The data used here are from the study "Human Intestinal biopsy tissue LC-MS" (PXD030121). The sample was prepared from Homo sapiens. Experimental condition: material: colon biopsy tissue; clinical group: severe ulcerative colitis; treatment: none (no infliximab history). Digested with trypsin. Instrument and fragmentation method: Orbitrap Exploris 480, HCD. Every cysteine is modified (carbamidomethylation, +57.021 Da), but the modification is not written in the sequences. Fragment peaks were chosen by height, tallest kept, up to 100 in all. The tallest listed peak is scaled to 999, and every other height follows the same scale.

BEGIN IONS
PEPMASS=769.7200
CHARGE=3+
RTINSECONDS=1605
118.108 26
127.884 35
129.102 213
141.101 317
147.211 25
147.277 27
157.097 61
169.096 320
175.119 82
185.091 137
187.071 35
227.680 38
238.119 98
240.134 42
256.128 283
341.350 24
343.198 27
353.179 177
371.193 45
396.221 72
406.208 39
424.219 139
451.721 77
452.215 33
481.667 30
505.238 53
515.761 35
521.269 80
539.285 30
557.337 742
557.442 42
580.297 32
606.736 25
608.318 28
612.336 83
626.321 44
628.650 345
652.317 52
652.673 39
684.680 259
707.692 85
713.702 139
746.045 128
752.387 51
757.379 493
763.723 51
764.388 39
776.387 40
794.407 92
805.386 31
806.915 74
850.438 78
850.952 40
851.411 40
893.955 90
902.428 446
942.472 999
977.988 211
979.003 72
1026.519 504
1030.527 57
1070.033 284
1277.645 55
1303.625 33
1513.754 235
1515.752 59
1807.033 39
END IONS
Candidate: APSPAPSSVPLGSEKPSNVSQDR (0.99)
Modifications: none | Chemical formula: C97H159N29O36 | Calculated mass: 2306.1503 Da | Explained intensity: 73% | Stretches of unproven order: P10-L11, G12-S13, S17-V19, S20-D22
Peak identities: 141.101 a2, 157.097 int. PS-CO, 169.096 b2, 175.119 y1, 185.091 int. PS, 238.119 b3-H2O, 256.128 b3, 353.179 b4, 371.193 int. PSSV, 396.221 a5, 406.208 b5-H2O, 424.219 b5, 451.721 y8++, 505.238 y4, 515.761 y9++, 521.269 b6, 539.285 int. PAPSSV, 580.297 y10++, 612.336 int. PLGSEK, 652.317 y12++, 684.680 y20+++, 746.045 y22+++, 757.379 y14++, 763.723 p-H2O+++, 776.387 b9-H2O, 794.407 b9, 805.386 y7, 806.915 y15++, 850.438 y16++, 893.955 y17++, 902.428 y8, 942.472 y18++, 977.988 y19++, 1026.519 y20++, 1030.527 y9, 1070.033 y21++, 1277.645 b14, 1303.625 y12, 1513.754 y14